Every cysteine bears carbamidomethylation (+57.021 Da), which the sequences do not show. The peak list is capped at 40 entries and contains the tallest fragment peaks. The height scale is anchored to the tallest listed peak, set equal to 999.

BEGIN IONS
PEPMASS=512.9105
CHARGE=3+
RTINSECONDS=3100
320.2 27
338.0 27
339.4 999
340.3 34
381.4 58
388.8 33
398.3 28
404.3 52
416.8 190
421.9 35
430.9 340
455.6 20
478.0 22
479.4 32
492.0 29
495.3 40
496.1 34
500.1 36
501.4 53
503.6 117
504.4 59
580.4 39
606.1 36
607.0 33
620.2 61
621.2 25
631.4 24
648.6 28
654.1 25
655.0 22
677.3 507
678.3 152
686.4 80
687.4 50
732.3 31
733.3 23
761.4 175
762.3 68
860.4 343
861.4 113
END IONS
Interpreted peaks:
339.4  y5++
677.3  y5
860.4  b8
430.9  b8++
761.4  b7
678.3  y5 13C
503.6  b5
861.4  b8 13C
762.3  b7 13C
381.4  b7++
580.4  y4
388.8  y6++
479.4  b9++
Best hit: KSEASEEVPEEFR
Estimated confidence: 0.90
Elemental formula: C65H101N17O26
Monoisotopic mass: 1535.7104 Da
Error: -0.5 ppm
Matched intensity: 73%
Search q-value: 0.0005

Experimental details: The sample originates from Magallana gigas. Gill mitochondria isolated; total proteins separated by 1D PAGE and in-gel trypsin digested (LTQ Orbitrap Classic), or phosphoproteins enriched with Pro-Q Diamond, short 1D PAGE cleanup, in-gel digestion, StageTips; C18 nanoLC, data-dependent CID MS/MS on LTQ Orbitrap Velos. Sample details: material: gill mitochondria; extract: phosphoprotein-enriched mitochondrial proteins. Peptides were produced with trypsin as the protease. Frag. method: CID. Low-resolution MS/MS; allow 0.5 m/z on fragment masses.